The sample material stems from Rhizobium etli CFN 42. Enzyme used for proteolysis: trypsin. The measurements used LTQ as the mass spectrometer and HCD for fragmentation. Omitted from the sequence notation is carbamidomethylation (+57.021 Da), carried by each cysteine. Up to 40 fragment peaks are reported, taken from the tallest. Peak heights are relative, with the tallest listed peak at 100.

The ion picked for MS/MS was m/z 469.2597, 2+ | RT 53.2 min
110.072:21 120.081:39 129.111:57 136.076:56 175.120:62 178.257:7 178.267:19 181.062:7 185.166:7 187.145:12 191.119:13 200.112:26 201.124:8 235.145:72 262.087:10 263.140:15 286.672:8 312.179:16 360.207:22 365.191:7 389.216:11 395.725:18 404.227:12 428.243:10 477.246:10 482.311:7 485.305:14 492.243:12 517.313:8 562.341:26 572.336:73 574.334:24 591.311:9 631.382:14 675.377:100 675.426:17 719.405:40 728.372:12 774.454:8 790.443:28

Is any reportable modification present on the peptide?
No modification to report.

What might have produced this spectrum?
YVTGLSAAR
Posterior probability: 99%

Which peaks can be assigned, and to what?
136.076  imm. Y
175.120  y1+
235.145  a2+
263.140  b2+
404.227  y4+
517.313  y5+
574.334  y6+
675.377  y7+
774.454  y8+

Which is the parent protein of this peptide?
Inner membrane protein YedI (NXC12_CH02657, A0AAN1BHT8), residues 51 to 59 (other genes whose proteins hold it: 1).

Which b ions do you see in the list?
b2.